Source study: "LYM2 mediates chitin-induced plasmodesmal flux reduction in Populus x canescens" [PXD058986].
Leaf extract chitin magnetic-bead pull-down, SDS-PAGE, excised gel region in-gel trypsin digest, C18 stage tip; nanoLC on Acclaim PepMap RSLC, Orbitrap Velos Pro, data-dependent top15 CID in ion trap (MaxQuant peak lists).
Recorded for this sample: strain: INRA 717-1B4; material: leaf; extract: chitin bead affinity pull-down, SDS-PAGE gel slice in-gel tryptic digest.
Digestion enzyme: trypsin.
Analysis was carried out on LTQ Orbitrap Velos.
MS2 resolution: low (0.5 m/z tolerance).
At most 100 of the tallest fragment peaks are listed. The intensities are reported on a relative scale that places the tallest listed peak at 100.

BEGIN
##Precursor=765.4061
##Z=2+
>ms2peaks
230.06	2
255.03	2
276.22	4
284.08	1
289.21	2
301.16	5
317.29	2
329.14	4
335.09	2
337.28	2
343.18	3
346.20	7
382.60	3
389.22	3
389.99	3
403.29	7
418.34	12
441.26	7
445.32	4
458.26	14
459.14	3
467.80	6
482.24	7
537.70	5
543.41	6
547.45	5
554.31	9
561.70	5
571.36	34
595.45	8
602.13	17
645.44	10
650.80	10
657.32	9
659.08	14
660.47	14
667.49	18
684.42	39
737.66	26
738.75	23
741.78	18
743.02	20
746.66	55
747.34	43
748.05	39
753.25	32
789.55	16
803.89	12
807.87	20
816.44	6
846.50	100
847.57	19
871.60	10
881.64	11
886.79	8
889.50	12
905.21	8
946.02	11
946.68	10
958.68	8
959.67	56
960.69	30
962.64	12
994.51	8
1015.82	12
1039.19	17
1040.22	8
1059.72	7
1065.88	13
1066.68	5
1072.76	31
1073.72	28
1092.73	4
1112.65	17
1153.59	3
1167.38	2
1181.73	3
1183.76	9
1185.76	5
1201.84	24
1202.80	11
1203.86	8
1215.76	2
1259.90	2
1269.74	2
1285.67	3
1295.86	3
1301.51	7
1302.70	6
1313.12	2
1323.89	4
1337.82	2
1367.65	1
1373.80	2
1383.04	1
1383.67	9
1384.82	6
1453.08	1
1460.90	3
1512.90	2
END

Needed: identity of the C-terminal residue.
Lysine, i.e. K.

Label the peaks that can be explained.
- 418.34: y4
- 547.45: y5
- 660.47: y6
- 789.55: y7
- 846.50: y8
- 959.67: y9
- 1072.76: y10
- 1201.84: y11
- 230.06: b2
- 329.14: b3
- 458.26: b4
- 571.36: b5
- 684.42: b6
- 1112.65: b10
- 1383.67: b13
- 1183.76: y11-18
- 441.26: b4-17
- 554.31: b5-17
- 667.49: b6-17
- 1181.73: b11-18
- 1295.86: b12-17
- 301.16: a3
- 543.41: a5
- 459.14: b4 isotope
- 847.57: y8 isotope
- 960.69: y9 isotope
- 1202.80: y11 isotope
- 1384.82: b13 isotope

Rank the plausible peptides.
1. DNVEIIGEIESLAK	almost certain

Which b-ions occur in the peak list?
b2, b3, b4, b5, b6, b10 and b13.